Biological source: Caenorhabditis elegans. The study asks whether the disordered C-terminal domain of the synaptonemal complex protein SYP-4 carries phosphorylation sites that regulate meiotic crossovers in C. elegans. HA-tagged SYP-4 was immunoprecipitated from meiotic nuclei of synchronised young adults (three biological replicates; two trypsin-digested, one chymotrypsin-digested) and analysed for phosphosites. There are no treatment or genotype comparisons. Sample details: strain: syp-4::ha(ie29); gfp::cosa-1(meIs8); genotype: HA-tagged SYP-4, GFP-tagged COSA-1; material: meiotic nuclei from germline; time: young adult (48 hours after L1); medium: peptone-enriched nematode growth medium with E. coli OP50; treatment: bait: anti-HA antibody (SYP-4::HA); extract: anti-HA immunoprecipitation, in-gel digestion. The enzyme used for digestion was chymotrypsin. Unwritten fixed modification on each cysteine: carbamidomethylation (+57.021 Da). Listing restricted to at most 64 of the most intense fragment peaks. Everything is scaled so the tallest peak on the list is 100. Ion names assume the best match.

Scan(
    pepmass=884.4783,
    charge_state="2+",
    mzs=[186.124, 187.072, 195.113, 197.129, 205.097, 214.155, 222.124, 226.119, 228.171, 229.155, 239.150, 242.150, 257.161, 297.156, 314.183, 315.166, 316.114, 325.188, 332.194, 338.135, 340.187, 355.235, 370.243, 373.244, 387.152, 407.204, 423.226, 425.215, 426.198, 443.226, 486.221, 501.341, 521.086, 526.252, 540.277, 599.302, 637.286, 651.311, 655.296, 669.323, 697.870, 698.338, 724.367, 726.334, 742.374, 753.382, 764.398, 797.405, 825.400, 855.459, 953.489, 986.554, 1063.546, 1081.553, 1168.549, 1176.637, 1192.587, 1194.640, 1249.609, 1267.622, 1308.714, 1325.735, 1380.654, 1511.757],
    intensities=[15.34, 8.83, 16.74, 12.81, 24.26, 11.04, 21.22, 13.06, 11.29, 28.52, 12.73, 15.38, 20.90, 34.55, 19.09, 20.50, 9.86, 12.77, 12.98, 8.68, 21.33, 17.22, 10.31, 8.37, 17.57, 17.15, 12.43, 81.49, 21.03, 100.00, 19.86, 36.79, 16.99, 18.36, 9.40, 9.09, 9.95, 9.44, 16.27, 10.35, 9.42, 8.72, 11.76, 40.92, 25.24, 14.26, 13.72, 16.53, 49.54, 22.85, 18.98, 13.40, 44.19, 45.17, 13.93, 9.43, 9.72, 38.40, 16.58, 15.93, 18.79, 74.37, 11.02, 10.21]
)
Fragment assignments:
- y3, 373.244
- y4, 501.341
- y9, 986.554
- y12, 1325.735
- b2, 187.072
- b3, 315.166
- b4, 443.226
- b5, 540.277
- b6, 669.323
- b11, 1168.549
- b12, 1267.622
- y3-H2O, 355.235
- y12-NH3, 1308.714
- b3-H2O, 297.156
- b4-H2O, 425.215
- b4-NH3, 426.198
- b6-H2O, 651.311
- b7-H2O, 764.398
- b12-H2O, 1249.609
- b14-H2O²⁺, 753.382
- internal-GKQ, 314.183
- internal-GEE, 316.114
- internal-PEI, 340.187
- internal-KQL, 370.243
- internal-GEEA, 387.152
- internal-PEIGE, 526.252
- internal-PEIGEE, 655.296
ID: EGKQPEIGEEAVKQLL
Assignment confidence: near certain
PTMs: none | Molecular formula: C77H130N20O27 | Mass error: +0.3 ppm | Explained intensity: 48%